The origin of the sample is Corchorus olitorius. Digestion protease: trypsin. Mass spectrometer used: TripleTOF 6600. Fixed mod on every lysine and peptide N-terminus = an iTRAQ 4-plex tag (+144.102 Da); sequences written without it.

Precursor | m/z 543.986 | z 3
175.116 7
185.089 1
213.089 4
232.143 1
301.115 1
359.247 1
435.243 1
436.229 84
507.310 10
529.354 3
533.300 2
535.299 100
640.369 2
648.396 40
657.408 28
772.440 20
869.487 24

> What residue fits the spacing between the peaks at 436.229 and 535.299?
The interval measures 99.070 and matches valine (V), residue mass 99.068.

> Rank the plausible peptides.
SFGVLIPDQGIALR, 99%

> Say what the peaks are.
535.299: b4
436.229: b3
648.396: b5
657.408: y6
869.487: y8
772.440: y7
507.310: a4
175.116: y1
213.089: internal PD
529.354: y5
640.369: y6-NH3
232.143: b1
359.247: y3
185.089: internal PD-CO
435.243: y8 2+
301.115: internal DQG

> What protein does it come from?
thioredoxin-dependent peroxiredoxin (COLO4_29610, A0A1R3HE16), residues 183 to 196.

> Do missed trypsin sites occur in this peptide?
None.

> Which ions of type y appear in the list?
y1, y3, y5, y6, y7 and y8.

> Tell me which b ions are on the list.
b1, b3, b4 and b5.